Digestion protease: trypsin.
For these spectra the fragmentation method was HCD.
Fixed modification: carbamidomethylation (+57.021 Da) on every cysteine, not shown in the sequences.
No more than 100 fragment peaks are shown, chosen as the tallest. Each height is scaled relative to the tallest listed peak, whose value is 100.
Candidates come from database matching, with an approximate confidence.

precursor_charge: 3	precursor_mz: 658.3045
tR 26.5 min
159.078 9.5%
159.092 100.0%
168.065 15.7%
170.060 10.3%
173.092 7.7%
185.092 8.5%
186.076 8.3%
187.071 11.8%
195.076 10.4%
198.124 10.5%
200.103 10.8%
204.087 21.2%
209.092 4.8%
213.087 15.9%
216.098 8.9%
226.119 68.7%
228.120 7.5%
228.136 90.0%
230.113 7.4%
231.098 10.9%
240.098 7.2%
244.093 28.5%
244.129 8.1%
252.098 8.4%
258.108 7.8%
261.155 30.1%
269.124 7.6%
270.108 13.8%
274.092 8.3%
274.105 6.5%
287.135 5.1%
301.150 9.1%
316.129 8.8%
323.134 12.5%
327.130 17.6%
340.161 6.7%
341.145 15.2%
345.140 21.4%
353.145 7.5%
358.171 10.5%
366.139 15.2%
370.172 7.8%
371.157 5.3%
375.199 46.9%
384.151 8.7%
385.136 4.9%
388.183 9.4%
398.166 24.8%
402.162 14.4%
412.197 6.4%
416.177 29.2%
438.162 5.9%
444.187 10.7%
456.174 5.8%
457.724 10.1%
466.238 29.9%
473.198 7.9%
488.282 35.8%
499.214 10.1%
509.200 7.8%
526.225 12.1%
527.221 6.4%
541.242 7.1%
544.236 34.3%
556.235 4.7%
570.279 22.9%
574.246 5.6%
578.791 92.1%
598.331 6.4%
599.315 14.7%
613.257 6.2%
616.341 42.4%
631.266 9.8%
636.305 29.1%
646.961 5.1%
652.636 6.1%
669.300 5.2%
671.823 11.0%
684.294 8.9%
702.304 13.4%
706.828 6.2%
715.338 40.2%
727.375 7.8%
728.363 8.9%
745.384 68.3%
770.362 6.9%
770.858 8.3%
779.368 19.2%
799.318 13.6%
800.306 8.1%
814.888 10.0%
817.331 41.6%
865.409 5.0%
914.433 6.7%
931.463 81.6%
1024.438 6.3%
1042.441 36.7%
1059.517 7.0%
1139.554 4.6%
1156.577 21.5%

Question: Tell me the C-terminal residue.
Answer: It is lysine (K).

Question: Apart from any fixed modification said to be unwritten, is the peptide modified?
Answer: Nope.

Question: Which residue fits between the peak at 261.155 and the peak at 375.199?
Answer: The separation is 114.044, consistent with asparagine (N) at residue mass 114.043.

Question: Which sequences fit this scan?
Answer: GGETAQSADPQWEQLNNK (99%)

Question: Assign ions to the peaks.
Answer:
159.08 int SA
159.09 Imm-W
173.09 int TA
185.09 int DP-CO
187.07 int GE
198.12 int PQ-CO
200.10 int AQ
213.09 int DP
216.10 a3
226.12 int PQ
228.14 int LN
230.11 int EQ-CO
231.10 int ET
240.10 int EQ-H2O
244.09 b3
244.13 y2-NH3
258.11 int EQ
261.16 y2
269.12 int AQS-H2O
274.11 int SAD
287.14 int AQS
301.15 int TAQ
316.13 int WE
327.13 b4-H2O
341.15 int DPQ
345.14 b4
358.17 y3-NH3
371.16 int SADP
375.20 y3
388.18 a5
398.17 b5-H2O
402.16 int QSAD
412.20 int PQW
416.18 b5
444.19 int QWE
457.72 y7-NH3(2+)
466.24 y7(2+)
488.28 y4
526.23 b6-H2O
527.22 int DPQW
541.24 int PQWE
544.24 b6
570.28 y9-NH3(2+)
578.79 y9(2+)
599.32 y5-NH3
613.26 b7-H2O
616.34 y5
631.27 b7
636.31 y10(2+)
669.30 int PQWEQ
671.82 y11(2+)
684.29 b8-H2O
702.30 b8
706.83 y12-NH3(2+)
715.34 y12(2+)
727.38 y6-H2O
728.36 y6-NH3
745.38 y6
770.36 y13-H2O(2+)
770.86 y13-NH3(2+)
779.37 y13(2+)
799.32 b9-H2O
800.31 b9-NH3
814.89 y14(2+)
817.33 b9
865.41 y15(2+)
914.43 y7-NH3
931.46 y7
1024.44 b11-H2O
1042.44 b11
1059.52 y8
1139.55 y9-NH3
1156.58 y9

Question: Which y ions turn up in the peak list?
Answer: y2, y3, y4, y5, y6, y7, y8, y9, y10, y11, y12, y13, y14 and y15.

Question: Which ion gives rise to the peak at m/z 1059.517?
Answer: Assignment for m/z 1059.517: y8, i.e. the last 8 residues (QWEQLNNK), charge 1+.

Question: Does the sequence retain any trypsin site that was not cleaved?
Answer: Count: 0.

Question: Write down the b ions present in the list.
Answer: b3, b4, b5, b6, b7, b8, b9 and b11.